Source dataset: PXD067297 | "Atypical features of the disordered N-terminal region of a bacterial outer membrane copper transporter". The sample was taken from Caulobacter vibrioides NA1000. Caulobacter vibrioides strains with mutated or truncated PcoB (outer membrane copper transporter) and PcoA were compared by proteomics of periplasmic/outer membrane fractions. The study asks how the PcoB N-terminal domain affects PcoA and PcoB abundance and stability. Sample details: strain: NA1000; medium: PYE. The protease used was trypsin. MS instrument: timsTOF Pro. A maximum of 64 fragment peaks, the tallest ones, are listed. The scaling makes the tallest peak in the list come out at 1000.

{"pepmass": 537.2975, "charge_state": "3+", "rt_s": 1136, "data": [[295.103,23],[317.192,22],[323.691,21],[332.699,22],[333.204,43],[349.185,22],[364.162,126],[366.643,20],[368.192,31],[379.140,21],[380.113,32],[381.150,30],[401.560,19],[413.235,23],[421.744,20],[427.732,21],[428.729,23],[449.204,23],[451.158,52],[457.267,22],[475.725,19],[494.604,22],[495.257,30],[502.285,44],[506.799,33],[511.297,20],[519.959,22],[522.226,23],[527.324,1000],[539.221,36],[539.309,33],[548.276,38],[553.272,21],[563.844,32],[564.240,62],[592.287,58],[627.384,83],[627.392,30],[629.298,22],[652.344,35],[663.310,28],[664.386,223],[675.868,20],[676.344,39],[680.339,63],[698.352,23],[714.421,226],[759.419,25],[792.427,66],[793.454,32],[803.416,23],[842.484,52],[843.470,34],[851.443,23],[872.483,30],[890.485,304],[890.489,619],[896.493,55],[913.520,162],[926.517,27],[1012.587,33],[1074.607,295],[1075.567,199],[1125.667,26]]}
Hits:
1. NQNGAIVAQSVPK[+57.0215]AR | very low, 35%
Assigned peaks: 413.235 y7-NH3^2; 421.744 y7^2; 457.267 y8^2; 506.799 y9^2; 511.297 y4-NH3; 627.392 y5; 675.868 y13-NH3^2; 680.339 b7-NH3; 714.421 y6; 842.484 y7; 896.493 y8-NH3; 913.520 y8; 1012.587 y9; 1125.667 y10